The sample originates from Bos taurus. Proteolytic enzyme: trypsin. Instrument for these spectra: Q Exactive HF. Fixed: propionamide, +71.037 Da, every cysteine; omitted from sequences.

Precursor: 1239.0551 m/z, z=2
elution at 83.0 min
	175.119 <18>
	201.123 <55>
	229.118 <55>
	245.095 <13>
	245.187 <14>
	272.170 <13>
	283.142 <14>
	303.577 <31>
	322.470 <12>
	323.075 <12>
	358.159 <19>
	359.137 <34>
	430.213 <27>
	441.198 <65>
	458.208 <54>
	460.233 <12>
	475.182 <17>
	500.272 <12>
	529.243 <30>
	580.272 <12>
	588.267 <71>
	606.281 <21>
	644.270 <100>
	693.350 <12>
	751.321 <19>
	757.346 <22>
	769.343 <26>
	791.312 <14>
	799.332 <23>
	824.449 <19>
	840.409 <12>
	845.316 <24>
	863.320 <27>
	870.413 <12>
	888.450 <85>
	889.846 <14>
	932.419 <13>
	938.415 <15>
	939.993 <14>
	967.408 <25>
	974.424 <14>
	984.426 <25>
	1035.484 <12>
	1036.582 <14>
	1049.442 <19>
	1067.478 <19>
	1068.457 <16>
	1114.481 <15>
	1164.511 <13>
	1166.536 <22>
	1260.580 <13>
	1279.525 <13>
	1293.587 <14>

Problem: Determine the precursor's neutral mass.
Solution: A neutral mass of 2476.096 Da follows from (m/z − 1.00728) × 2.

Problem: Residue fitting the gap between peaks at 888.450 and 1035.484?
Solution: That is a gap of 147.034, so it matches methionine (M) with oxidation (residue mass 147.035).

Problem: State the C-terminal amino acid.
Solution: Leucine or isoleucine, L/I.

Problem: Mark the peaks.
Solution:
ion	m/z
y2 +LI	245.187
y8	888.450
y9 +M[Oxidation]	1035.484
y10 +E	1164.511
y11 +E	1293.587
b2 +DI	229.118
b3 +E	358.159
b5 +TF	606.281
b6 +Y	769.343
b8 +NT	984.426
y8-CH4SO	824.449
b4-H2O	441.198
b5-H2O	588.267
b6-H2O	751.321
b8-NH3	967.408
b9-H2O	1067.478
b9-NH3	1068.457
b10-H2O	1166.536
a2	201.123
internal M[Oxidation]P	245.095
internal PM[Oxidation]N	359.137
internal PM[Oxidation]NV	458.208
internal PM[Oxidation]NVA	529.243
internal PM[Oxidation]NVAD	644.270

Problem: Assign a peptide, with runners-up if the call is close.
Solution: DIETFYNTTVEEM[Oxidation]PM[Oxidation]NVADLI, secure

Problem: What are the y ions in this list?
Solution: y2, y8, y9, y10 and y11.

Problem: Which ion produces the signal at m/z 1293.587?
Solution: Ion: y11. m/z: 1293.587. Corresponds to the last 11 residues (EEMPMNVADLI), charge 1+.

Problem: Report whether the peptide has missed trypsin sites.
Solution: No site was missed.